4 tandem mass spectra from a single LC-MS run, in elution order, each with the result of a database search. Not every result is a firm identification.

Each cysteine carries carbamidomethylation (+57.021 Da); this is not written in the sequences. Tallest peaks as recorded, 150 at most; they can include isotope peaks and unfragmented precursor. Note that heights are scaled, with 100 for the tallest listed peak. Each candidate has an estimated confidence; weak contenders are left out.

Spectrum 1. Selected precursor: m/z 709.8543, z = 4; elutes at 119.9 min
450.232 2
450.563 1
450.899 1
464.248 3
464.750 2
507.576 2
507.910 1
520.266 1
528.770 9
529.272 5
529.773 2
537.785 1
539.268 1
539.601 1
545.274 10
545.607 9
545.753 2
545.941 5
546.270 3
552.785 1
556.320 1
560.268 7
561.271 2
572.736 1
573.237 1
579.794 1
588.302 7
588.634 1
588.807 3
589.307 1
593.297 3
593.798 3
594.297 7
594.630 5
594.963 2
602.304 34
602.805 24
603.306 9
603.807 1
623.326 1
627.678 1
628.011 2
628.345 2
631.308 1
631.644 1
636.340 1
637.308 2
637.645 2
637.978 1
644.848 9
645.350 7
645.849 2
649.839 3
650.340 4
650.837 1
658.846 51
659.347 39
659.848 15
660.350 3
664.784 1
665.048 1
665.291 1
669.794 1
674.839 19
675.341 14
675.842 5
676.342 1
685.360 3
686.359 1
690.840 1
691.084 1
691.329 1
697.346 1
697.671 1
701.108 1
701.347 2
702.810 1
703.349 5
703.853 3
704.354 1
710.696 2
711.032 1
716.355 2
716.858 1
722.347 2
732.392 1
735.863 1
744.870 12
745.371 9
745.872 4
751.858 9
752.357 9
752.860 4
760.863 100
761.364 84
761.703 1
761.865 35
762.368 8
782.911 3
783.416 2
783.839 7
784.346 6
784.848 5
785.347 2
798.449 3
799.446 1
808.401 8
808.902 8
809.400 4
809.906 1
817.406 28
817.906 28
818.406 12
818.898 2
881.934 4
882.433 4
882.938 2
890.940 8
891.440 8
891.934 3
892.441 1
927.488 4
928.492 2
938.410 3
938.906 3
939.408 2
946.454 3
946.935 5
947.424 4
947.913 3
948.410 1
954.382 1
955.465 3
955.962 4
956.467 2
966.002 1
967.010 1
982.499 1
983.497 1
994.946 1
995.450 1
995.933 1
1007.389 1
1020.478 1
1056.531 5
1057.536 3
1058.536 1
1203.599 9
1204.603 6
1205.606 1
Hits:
* TNRLAELEEFIN(+0.98)GPNNAHIQQVGDR: 0.90
Elemental formula: C120H190N38O42 | Precursor error: -0.7 ppm | Cleavages seen: 9 of 24
Fragment annotation: 674.839 = y12(2+); 450.232 = y12(3+); 703.349 = y13(2+) +G; 760.863 = y14(2+) +N(+0.98); 507.576 = y14(3+); 817.406 = y15(2+) +I; 545.274 = y15(3+); 890.940 = y16(2+) +F; 594.297 = y16(3+); 955.465 = y17(2+) +E; 637.308 = y17(3+); 556.320 = b5; 685.360 = b6 +E; 798.449 = b7 +L; 927.488 = b8 +E; 464.248 = b8(2+); 1056.531 = b9 +E; 528.770 = b9(2+); 1203.599 = b10 +F; 602.304 = b10(2+); 658.846 = b11(2+) +I; 716.355 = b12(2+) +N(+0.98); 744.870 = b13(2+) +G; 751.858 = y14-H2O(2+); 808.401 = y15-H2O(2+); 881.934 = y16-H2O(2+); 946.454 = y17-H2O(2+); 593.297 = b10-H2O(2+); 649.839 = b11-H2O(2+); 735.863 = b13-H2O(2+); 450.563 = y12(3+) isotope; 450.899 = y12(3+) 2nd isotope; 464.750 = b8(2+) isotope; 507.910 = y14(3+) isotope; 529.272 = b9(2+) isotope; 529.773 = b9(2+) 2nd isotope; 545.607 = y15(3+) isotope; 545.941 = y15(3+) 2nd isotope; 546.270 = y15(3+) 3rd isotope; 593.798 = b10-H2O(2+) isotope; 594.630 = y16(3+) isotope; 594.963 = y16(3+) 2nd isotope; 602.805 = b10(2+) isotope; 603.306 = b10(2+) 2nd isotope; 603.807 = b10(2+) 3rd isotope; 637.645 = y17(3+) isotope; 637.978 = y17(3+) 2nd isotope; 650.340 = b11-H2O(2+) isotope; 650.837 = b11-H2O(2+) 2nd isotope; 659.347 = b11(2+) isotope; 659.848 = b11(2+) 2nd isotope; 660.350 = b11(2+) 3rd isotope; 675.341 = y12(2+) isotope; 675.842 = y12(2+) 2nd isotope; 676.342 = y12(2+) 3rd isotope; 686.359 = b6 isotope; 703.853 = y13(2+) isotope; 704.354 = y13(2+) 2nd isotope; 716.858 = b12(2+) isotope; 745.371 = b13(2+) isotope; 745.872 = b13(2+) 2nd isotope; 752.357 = y14-H2O(2+) isotope; 752.860 = y14-H2O(2+) 2nd isotope; 761.364 = y14(2+) isotope; 761.865 = y14(2+) 2nd isotope; 762.368 = y14(2+) 3rd isotope; 799.446 = b7 isotope; 808.902 = y15-H2O(2+) isotope; 809.400 = y15-H2O(2+) 2nd isotope; 809.906 = y15-H2O(2+) 3rd isotope; 817.906 = y15(2+) isotope; 818.406 = y15(2+) 2nd isotope; 882.433 = y16-H2O(2+) isotope; 882.938 = y16-H2O(2+) 2nd isotope; 891.440 = y16(2+) isotope; 891.934 = y16(2+) 2nd isotope; 892.441 = y16(2+) 3rd isotope; 928.492 = b8 isotope; 955.962 = y17(2+) isotope; 956.467 = y17(2+) 2nd isotope; 1057.536 = b9 isotope; 1058.536 = b9 2nd isotope; 1204.603 = b10 isotope; 1205.606 = b10 2nd isotope

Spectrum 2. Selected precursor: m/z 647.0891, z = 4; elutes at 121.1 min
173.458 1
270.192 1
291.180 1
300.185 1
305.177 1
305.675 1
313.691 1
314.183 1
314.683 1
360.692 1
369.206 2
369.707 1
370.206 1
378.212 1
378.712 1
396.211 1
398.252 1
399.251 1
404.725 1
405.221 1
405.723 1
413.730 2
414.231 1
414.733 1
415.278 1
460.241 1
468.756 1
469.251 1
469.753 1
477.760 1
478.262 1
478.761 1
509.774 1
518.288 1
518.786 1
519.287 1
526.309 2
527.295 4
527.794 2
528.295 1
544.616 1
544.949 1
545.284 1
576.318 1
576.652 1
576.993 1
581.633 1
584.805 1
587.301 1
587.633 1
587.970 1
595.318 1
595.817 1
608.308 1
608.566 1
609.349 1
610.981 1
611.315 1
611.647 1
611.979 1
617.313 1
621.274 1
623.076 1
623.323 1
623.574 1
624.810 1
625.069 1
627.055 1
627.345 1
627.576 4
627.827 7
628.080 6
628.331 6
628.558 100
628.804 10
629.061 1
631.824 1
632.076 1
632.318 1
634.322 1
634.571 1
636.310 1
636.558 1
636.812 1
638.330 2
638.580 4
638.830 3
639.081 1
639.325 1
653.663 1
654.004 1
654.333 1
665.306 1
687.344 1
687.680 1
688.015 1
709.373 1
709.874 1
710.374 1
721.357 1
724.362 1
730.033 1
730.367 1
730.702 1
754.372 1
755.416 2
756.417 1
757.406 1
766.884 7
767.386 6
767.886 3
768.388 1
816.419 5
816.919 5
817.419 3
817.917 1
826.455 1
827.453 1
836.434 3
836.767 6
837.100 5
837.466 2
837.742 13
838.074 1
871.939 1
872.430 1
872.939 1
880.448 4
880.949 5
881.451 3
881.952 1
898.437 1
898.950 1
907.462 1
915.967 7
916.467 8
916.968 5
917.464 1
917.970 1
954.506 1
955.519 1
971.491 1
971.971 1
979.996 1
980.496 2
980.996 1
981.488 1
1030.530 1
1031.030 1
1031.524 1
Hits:
* RLQQTQAQVDEVVDIMRVN(+0.98)VDK: 0.70
Fragment annotation: 595.318 = y10(2+); 709.373 = y12(2+) +EV; 766.884 = y13(2+) +D; 816.419 = y14(2+) +V; 544.616 = y14(3+); 880.448 = y15(2+) +Q; 587.301 = y15(3+); 915.967 = y16(2+) +A; 610.981 = y16(3+); 979.996 = y17(2+) +Q; 653.663 = y17(3+); 687.344 = y18(3+) +T; 730.033 = y19(3+) +Q; 270.192 = b2 +RL; 398.252 = b3 +Q; 526.309 = b4 +Q; 314.183 = b5(2+) +T; 755.416 = b6 +Q; 378.212 = b6(2+); 826.455 = b7 +A; 413.730 = b7(2+); 954.506 = b8 +Q; 477.760 = b8(2+); 527.295 = b9(2+) +V; 584.805 = b10(2+) +D; 871.939 = y15-NH3(2+); 907.462 = y16-NH3(2+); 971.491 = y17-NH3(2+); 609.349 = b5-H2O; 305.177 = b5-H2O(2+); 369.206 = b6-H2O(2+); 404.725 = b7-H2O(2+); 405.221 = b7-NH3(2+); 468.756 = b8-H2O(2+); 469.251 = b8-NH3(2+); 518.288 = b9-H2O(2+); 370.206 = internal-LQQ; 314.683 = b5(2+) isotope; 369.707 = b6-H2O(2+) isotope; 378.712 = b6(2+) isotope; 399.251 = b3 isotope; 405.723 = b7-NH3(2+) isotope; 414.231 = b7(2+) isotope; 414.733 = b7(2+) 2nd isotope; 469.753 = b8-NH3(2+) isotope; 478.262 = b8(2+) isotope; 478.761 = b8(2+) 2nd isotope; 518.786 = b9-H2O(2+) isotope; 519.287 = b9-H2O(2+) 2nd isotope; 527.794 = b9(2+) isotope; 528.295 = b9(2+) 2nd isotope; 544.949 = y14(3+) isotope; 545.284 = y14(3+) 2nd isotope; 587.633 = y15(3+) isotope; 587.970 = y15(3+) 2nd isotope; 595.817 = y10(2+) isotope; 611.315 = y16(3+) isotope; 611.647 = y16(3+) 2nd isotope; 611.979 = y16(3+) 3rd isotope; 687.680 = y18(3+) isotope; 688.015 = y18(3+) 2nd isotope; 709.874 = y12(2+) isotope; 710.374 = y12(2+) 2nd isotope; 730.367 = y19(3+) isotope; 730.702 = y19(3+) 2nd isotope; 756.417 = b6 isotope; 767.386 = y13(2+) isotope; 767.886 = y13(2+) 2nd isotope; 768.388 = y13(2+) 3rd isotope; 816.919 = y14(2+) isotope; 817.419 = y14(2+) 2nd isotope; 817.917 = y14(2+) 3rd isotope; 827.453 = b7 isotope; 880.949 = y15(2+) isotope; 881.451 = y15(2+) 2nd isotope; 881.952 = y15(2+) 3rd isotope; 916.467 = y16(2+) isotope; 916.968 = y16(2+) 2nd isotope; 917.464 = y16(2+) 3rd isotope; 980.496 = y17(2+) isotope; 980.996 = y17(2+) 2nd isotope

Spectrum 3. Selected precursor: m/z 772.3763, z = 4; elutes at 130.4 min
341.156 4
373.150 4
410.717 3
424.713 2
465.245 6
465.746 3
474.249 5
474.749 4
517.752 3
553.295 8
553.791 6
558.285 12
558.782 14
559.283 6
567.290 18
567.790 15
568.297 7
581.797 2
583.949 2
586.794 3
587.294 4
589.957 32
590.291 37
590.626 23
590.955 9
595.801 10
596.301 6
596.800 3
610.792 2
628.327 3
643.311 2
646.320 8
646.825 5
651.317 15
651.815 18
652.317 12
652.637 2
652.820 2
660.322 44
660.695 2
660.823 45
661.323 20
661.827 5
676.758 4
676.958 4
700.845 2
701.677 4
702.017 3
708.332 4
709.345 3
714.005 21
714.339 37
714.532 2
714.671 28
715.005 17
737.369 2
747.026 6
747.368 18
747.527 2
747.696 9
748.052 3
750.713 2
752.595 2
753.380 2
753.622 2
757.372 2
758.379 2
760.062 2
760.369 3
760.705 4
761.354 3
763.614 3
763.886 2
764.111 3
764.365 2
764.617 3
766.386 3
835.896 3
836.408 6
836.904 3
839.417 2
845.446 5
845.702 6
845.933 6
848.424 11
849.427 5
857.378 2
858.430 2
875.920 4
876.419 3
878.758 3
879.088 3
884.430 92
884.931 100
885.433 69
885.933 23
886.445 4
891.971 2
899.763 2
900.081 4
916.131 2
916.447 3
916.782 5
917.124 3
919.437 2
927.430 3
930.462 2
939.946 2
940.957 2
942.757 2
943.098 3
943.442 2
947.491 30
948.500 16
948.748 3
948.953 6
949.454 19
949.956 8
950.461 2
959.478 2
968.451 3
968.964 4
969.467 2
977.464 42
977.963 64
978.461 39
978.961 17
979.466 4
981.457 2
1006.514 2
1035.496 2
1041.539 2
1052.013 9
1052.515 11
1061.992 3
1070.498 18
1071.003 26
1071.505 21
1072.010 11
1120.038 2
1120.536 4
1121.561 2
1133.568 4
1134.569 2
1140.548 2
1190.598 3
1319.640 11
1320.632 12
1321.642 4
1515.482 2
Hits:
* VDHQTGPIVWGEPGTNGQHAFYQLIHQG: 0.90
Elemental formula: C139H200N40O41 | Precursor error: -1.1 ppm | Cleavages seen: 8 of 27 | Source protein: Glucose-6-phosphate isomerase (Gpi, P06745) | Peptide ends: one end was not made by the enzyme
Fragment annotation: 341.156 = y3 +HQG; 835.896 = y15(2+); 884.430 = y16(2+) +P; 589.957 = y16(3+); 948.953 = y17(2+) +E; 977.464 = y18(2+) +G; 1070.498 = y19(2+) +W; 714.005 = y19(3+); 1120.038 = y20(2+) +V; 747.026 = y20(3+); 848.424 = b8; 424.713 = b8(2+); 947.491 = b9 +V; 474.249 = b9(2+); 1133.568 = b10 +W; 567.290 = b10(2+); 1190.598 = b11 +G; 595.801 = b11(2+); 1319.640 = b12 +E; 660.322 = b12(2+); 737.369 = b14(2+) +PG; 875.920 = y16-NH3(2+); 939.946 = y17-H2O(2+); 968.451 = y18-H2O(2+); 1061.992 = y19-NH3(2+); 930.462 = b9-NH3; 465.245 = b9-H2O(2+); 558.285 = b10-H2O(2+); 558.782 = b10-NH3(2+); 586.794 = b11-H2O(2+); 587.294 = b11-NH3(2+); 651.317 = b12-H2O(2+); 651.815 = b12-NH3(2+); 373.150 = internal-WGE; 465.746 = b9-H2O(2+) isotope; 474.749 = b9(2+) isotope; 559.283 = b10-NH3(2+) isotope; 567.790 = b10(2+) isotope; 568.297 = b10(2+) 2nd isotope; 590.291 = y16(3+) isotope; 590.626 = y16(3+) 2nd isotope; 590.955 = y16(3+) 3rd isotope; 596.301 = b11(2+) isotope; 596.800 = b11(2+) 2nd isotope; 652.317 = b12-NH3(2+) isotope; 652.820 = b12-NH3(2+) 2nd isotope; 660.823 = b12(2+) isotope; 661.323 = b12(2+) 2nd isotope; 661.827 = b12(2+) 3rd isotope; 714.339 = y19(3+) isotope; 714.671 = y19(3+) 2nd isotope; 715.005 = y19(3+) 3rd isotope; 849.427 = b8 isotope; 876.419 = y16-NH3(2+) isotope; 884.931 = y16(2+) isotope; 885.433 = y16(2+) 2nd isotope; 885.933 = y16(2+) 3rd isotope; 948.500 = b9 isotope; 977.963 = y18(2+) isotope; 978.461 = y18(2+) 2nd isotope; 978.961 = y18(2+) 3rd isotope; 1071.003 = y19(2+) isotope; 1071.505 = y19(2+) 2nd isotope; 1072.010 = y19(2+) 3rd isotope; 1120.536 = y20(2+) isotope; 1134.569 = b10 isotope; 1320.632 = b12 isotope; 1321.642 = b12 2nd isotope

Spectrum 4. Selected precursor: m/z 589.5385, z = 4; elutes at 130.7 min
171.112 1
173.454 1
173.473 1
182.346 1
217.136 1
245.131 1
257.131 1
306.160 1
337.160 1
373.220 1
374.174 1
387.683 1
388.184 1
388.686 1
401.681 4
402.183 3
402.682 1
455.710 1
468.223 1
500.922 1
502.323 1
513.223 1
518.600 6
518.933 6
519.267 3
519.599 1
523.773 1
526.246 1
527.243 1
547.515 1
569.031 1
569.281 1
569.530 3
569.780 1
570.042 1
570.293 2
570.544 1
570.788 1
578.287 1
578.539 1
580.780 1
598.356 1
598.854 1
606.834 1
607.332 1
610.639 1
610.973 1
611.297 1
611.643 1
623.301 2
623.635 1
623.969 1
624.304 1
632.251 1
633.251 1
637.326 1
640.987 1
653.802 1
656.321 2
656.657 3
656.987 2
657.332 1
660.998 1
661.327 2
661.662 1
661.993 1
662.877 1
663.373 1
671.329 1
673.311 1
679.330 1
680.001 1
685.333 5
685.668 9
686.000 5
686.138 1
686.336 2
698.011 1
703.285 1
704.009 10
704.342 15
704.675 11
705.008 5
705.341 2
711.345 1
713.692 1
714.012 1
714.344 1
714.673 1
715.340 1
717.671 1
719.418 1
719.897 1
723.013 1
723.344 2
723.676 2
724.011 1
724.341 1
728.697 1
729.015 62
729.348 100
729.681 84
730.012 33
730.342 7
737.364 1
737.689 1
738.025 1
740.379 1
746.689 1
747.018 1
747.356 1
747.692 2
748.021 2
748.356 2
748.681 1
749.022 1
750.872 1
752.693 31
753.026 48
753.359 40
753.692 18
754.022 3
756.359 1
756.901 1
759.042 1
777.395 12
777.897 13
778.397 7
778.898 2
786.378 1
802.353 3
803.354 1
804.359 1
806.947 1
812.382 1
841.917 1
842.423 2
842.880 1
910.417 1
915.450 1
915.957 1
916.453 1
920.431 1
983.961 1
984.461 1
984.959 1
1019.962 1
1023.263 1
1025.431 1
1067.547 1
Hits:
* VAMSHFEPS(+27.99)EYIRYDLLEK: 0.35
Fragment annotation: 502.323 = y4; 606.834 = y9(2+); 777.395 = y12(2+) +PS(+27.99)E; 518.600 = y12(3+); 841.917 = y13(2+) +E; 915.450 = y14(2+) +F; 610.639 = y14(3+); 656.321 = y15(3+) +H; 685.333 = y16(3+) +S; 729.015 = y17(3+) +M; 752.693 = y18(3+) +A; 171.112 = b2 +VA; 526.246 = b5 +MSH; 673.311 = b6 +F; 337.160 = b6(2+); 802.353 = b7 +E; 401.681 = b7(2+); 983.961 = b16(2+); 374.174 = internal-FEP; 402.183 = b7(2+) isotope; 402.682 = b7(2+) 2nd isotope; 518.933 = y12(3+) isotope; 519.267 = y12(3+) 2nd isotope; 519.599 = y12(3+) 3rd isotope; 607.332 = y9(2+) isotope; 610.973 = y14(3+) isotope; 656.657 = y15(3+) isotope; 656.987 = y15(3+) 2nd isotope; 685.668 = y16(3+) isotope; 686.000 = y16(3+) 2nd isotope; 686.336 = y16(3+) 3rd isotope; 729.348 = y17(3+) isotope; 729.681 = y17(3+) 2nd isotope; 730.012 = y17(3+) 3rd isotope; 753.026 = y18(3+) isotope; 753.359 = y18(3+) 2nd isotope; 753.692 = y18(3+) 3rd isotope; 777.897 = y12(2+) isotope; 778.397 = y12(2+) 2nd isotope; 778.898 = y12(2+) 3rd isotope; 803.354 = b7 isotope; 804.359 = b7 2nd isotope; 842.423 = y13(2+) isotope; 915.957 = y14(2+) isotope; 916.453 = y14(2+) 2nd isotope; 984.461 = b16(2+) isotope; 984.959 = b16(2+) 2nd isotope

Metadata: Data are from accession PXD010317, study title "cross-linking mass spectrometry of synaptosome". The biological material was derived from Mus musculus. Conditions of this sample: run type: fraction series; strain: C57BL/6; material: hippocampus; extract: synaptosome fraction; treatment: DSSO cross-linking; fraction: SCX fraction 18. Digestion protease: trypsin. The instrument in this experiment was LTQ Orbitrap Elite; ions were fragmented by CID.